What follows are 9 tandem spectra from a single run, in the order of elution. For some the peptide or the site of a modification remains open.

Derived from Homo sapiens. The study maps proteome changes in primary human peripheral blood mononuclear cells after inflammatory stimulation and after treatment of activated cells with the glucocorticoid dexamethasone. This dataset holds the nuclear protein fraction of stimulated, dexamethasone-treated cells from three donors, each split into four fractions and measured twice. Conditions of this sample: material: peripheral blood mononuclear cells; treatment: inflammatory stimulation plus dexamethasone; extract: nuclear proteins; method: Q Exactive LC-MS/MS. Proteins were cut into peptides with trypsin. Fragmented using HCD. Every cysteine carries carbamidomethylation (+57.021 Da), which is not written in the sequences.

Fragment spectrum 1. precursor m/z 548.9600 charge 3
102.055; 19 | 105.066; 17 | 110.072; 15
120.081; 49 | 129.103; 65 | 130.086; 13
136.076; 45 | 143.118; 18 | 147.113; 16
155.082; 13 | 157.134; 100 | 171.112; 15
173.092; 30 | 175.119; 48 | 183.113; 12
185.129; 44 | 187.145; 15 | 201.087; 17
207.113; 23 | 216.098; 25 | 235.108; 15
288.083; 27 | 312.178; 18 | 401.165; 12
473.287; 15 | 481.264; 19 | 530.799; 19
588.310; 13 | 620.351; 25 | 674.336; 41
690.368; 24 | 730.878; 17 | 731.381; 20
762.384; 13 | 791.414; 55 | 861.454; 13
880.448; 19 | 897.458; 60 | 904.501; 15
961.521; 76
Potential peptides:
1) ALIGDDVGLTSYKHR | 0.99
Mass error: -3.0 ppm
Protein: Nuclear cap-binding protein subunit 3 (NCBP3, Q53F19)
Marked peaks: 157.13 a2; 961.52 y8; 791.41 y6; 175.12 y1; 136.08 Imm-Y; 185.13 b2; 674.34 y12++; 288.08 int GDD; 690.37 y5; 731.38 y13++ iso1; 530.80 y9++; 481.26 y8++; 312.18 y2; 143.12 int IG-CO; 730.88 y13++; 110.07 Imm-H; 904.50 y7; 171.11 int IG; 588.31 y10++; 401.17 int IGDD

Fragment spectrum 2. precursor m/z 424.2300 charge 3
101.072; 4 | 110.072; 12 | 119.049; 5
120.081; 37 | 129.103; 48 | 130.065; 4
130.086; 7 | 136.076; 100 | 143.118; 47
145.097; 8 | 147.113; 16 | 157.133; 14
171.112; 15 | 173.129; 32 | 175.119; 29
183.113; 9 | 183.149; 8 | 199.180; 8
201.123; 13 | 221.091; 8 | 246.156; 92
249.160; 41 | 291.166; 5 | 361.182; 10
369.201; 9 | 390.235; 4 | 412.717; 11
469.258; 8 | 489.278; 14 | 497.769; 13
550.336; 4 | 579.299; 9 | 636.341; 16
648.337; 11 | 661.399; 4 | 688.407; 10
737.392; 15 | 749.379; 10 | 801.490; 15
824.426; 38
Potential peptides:
1) LYGLSTFKDAR | 0.99
Mass error: -2.8 ppm
Protein: Exocyst complex component 6 (EXOC6, Q8TAG9)
Marked peaks: 136.08 Imm-Y; 246.16 y2; 143.12 int GL-CO; 249.16 a2; 824.43 y7; 120.08 Imm-F; 173.13 int LS-CO; 175.12 y1; 636.34 y5; 171.11 int GL; 737.39 y6; 489.28 y4; 497.77 y9++; 201.12 int LS; 412.72 y7++; 361.18 y3; 369.20 y6++; 579.30 y10++; 183.11 int LS-H2O; 469.26 y8++; 221.09 int YG

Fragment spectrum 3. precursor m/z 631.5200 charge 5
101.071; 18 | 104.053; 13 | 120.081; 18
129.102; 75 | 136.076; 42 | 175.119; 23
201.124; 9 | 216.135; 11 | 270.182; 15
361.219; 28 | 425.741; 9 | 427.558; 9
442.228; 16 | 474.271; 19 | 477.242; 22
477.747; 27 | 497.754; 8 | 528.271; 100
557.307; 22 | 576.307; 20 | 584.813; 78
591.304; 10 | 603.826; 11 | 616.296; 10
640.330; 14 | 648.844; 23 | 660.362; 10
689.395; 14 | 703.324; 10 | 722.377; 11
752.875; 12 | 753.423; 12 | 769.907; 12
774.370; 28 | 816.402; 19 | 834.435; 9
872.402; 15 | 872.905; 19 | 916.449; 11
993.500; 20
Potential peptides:
1) SKAEAESLYQSKYEELQITAGRHGDSVR as its M+1 isotope | 0.90
Protein: Keratin, type II cytoskeletal 1 (KRT1, P04264)
Marked peaks: 528.27 y10++; 584.81 y11++; 136.08 Imm-Y; 361.22 y3; 477.75 y9++; 175.12 y1; 648.84 y12++; 576.31 y11-NH3++; 993.50 b27+++; 816.40 b8; 872.91 b15++ iso1; 101.07 Imm-Q; 442.23 y8++; 872.40 b15++; 640.33 y12-NH3++; 769.91 y14++; 216.14 b2; 703.32 b7; 616.30 b6; 201.12 int SL; 834.44 y15++

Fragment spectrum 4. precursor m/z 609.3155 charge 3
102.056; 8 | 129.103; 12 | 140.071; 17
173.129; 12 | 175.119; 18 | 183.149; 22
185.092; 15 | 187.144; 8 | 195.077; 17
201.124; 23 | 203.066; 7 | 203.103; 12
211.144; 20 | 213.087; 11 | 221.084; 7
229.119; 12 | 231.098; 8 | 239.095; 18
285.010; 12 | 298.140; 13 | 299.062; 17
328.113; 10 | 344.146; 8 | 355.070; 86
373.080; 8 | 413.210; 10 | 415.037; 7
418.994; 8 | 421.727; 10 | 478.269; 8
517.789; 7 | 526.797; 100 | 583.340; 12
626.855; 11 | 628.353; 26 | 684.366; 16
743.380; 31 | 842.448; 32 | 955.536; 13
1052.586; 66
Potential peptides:
1) ETN(deam)LDSLPLVDTHSKR | 0.98
Mass error: +1.6 ppm
Protein: Vimentin (VIM, P08670)
Marked peaks: 526.80 y9++; 1052.59 y9; 842.45 y7; 743.38 y6; 628.35 y5; 201.12 int SL; 183.15 int LP-CO; 211.14 int LP; 175.12 y1; 684.37 y12++; 955.54 y8; 583.34 y10++; 229.12 int N(deam)L; 173.13 int SL-CO; 203.10 a2; 213.09 b2-H2O; 626.86 y11++; 413.21 y7-NH3++; 421.73 y7++; 328.11 b3-H2O; 102.06 a1; 344.15 int N(deam)LD; 478.27 y8++; 231.10 b2; 203.07 int DS; 517.79 y9-H2O++

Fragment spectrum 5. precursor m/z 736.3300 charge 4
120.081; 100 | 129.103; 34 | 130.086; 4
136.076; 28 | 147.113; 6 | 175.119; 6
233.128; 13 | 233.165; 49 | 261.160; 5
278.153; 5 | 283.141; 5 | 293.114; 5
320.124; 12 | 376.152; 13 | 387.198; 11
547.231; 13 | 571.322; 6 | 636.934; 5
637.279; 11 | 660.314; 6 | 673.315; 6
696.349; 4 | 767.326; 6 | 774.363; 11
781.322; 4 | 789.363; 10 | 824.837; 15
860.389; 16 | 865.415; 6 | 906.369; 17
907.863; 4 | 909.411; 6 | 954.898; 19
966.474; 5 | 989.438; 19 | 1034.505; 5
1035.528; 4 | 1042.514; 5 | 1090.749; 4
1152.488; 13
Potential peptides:
1) FLGDKGLSDTPYDSSASYEKENEMMK | 0.90
Mass error: -3.0 ppm
Protein: DNA-binding protein Ikaros (IKZF1, Q13422)
Marked peaks: 120.08 Imm-F; 233.17 a2; 129.10 y1-H2O; 136.08 Imm-Y; 954.90 y16++; 906.37 y15++; 824.84 y14++; 767.33 y13++; 147.11 y1; 909.41 y7; 278.15 y2; 261.16 b2; 293.11 int YE; 636.93 y16+++; 1034.51 b10; 781.32 y6; 130.09 y1-NH3

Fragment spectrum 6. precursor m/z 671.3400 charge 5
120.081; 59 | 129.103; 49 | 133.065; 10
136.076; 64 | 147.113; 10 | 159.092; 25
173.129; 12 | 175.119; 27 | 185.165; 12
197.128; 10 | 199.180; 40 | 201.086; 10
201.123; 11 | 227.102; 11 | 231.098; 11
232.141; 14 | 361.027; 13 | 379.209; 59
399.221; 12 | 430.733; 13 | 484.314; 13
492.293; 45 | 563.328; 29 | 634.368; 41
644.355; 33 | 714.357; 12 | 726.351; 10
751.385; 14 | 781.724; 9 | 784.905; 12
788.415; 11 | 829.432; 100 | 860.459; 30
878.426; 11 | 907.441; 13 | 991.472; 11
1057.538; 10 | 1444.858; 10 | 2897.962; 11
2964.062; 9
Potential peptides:
1) LIKDDEYNPCQ(deam)GSKFPIKWTAPEAALFGR | 0.45
2) LIKDDEYNPCQGSKFPIKWTAPEAALFGR as its M+1 isotope | 0.35
3) something unlisted | 0.20
A deamidated peptide is hard to tell from a heavier isotope of the unmodified one.
Protein: Tyrosine-protein kinase Fgr (FGR, P09769)
Marked peaks, assuming the first: 136.08 Imm-Y; 120.08 Imm-F; 379.21 y3; 492.29 y4; 634.37 y6; 199.18 a2; 860.46 y8; 563.33 y5; 175.12 y1; 159.09 Imm-W; 232.14 y2; 430.73 y8++; 714.36 b6; 227.10 int PE; 991.47 b8; 201.09 int EA

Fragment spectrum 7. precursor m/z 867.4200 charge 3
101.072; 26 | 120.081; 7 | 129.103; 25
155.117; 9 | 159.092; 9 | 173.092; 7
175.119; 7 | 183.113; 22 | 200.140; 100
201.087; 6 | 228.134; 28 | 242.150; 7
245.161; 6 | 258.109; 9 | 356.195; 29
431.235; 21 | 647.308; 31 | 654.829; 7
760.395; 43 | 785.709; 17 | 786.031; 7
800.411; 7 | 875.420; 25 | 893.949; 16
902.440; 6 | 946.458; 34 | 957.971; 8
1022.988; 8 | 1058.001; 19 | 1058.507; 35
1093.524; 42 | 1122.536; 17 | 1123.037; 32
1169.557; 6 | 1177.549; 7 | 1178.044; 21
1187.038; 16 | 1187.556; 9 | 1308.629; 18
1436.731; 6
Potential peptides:
1) NLQEAEEWYKSKFADLSEAANR as its M+1 isotope | 0.90
Protein: Vimentin (VIM, P08670)
Marked peaks: 200.14 a2; 760.40 y7; 1093.52 y10; 1058.51 y18++ iso1; 946.46 y9; 1123.04 y19++ iso1; 647.31 y6; 356.20 b3; 228.13 b2; 101.07 Imm-Q; 875.42 y8; 431.24 y4; 1178.04 y20-NH3++; 1058.00 y18++; 1122.54 y19++; 258.11 int QE; 159.09 Imm-W; 957.97 y16++; 173.09 int EA-CO; 800.41 y14++; 654.83 y12++; 1177.55 y20-H2O++; 175.12 y1; 120.08 Imm-F; 242.15 int LQ; 1436.73 y13; 201.09 int EA

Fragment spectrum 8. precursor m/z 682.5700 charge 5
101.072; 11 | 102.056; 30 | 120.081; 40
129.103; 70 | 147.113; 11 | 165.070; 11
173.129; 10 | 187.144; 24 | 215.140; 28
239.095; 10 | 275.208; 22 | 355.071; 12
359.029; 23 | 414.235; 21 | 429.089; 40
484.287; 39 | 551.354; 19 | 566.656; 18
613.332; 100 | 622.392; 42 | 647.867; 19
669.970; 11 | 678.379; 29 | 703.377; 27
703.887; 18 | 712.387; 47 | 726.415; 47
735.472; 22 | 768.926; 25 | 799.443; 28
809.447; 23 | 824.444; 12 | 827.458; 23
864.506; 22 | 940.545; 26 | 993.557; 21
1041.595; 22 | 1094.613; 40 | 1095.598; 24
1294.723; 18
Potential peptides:
1) RVLDELTLTKADLEM(ox)QIESLTEELAYLKK | 0.99
Mass error: +0.8 ppm
Protein: Keratin, type I cytoskeletal 10 (KRT10, P13645)
Marked peaks: 613.33 b5; 129.10 y1-H2O; 712.39 y12++; 726.42 b6; 622.39 y5; 1094.61 y9; 484.29 b4; 102.06 Imm-E; 678.38 b12++; 799.44 b14++; 215.14 int LT; 703.38 y12-H2O++; 940.55 b8; 768.93 y13++; 187.14 int LT-CO; 827.46 b7; 809.45 b7-H2O; 864.51 y7; 275.21 y2; 735.47 y6; 1041.60 b9; 993.56 y8; 414.24 b7++; 647.87 y11++; 551.35 y4; 1294.72 y11; 824.44 y14-NH3++; 101.07 Imm-Q; 147.11 y1

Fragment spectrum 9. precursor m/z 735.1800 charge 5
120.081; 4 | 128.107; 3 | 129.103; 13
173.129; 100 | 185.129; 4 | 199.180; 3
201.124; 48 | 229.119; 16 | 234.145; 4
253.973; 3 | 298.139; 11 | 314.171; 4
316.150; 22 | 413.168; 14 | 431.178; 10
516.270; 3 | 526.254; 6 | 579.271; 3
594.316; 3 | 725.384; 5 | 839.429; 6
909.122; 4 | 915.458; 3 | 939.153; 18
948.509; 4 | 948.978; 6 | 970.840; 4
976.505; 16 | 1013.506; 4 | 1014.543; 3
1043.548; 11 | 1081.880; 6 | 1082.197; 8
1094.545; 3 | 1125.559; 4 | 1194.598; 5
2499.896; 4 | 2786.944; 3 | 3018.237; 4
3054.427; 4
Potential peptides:
1) SLDLDSIIAEVKAQYEDIAQKSKAEAESLYQSK as its M+1 isotope | 0.60
2) SLDLDSIIAEVKAQYEDIAQ(deam)KSKAEAESLYQSK | 0.25
3) something unlisted | 0.15
Protein: Keratin, type II cytoskeletal 1 (KRT1, P04264)
Marked peaks, assuming the first: 173.13 a2; 201.12 b2; 316.15 b3; 976.51 y26+++; 229.12 int LD; 129.10 y1-H2O; 298.14 b3-H2O; 431.18 int DLDS; 526.25 b5-H2O; 725.38 y6; 314.17 int IAE; 185.13 int IA; 234.15 y2; 1094.55 y19++; 594.32 y16+++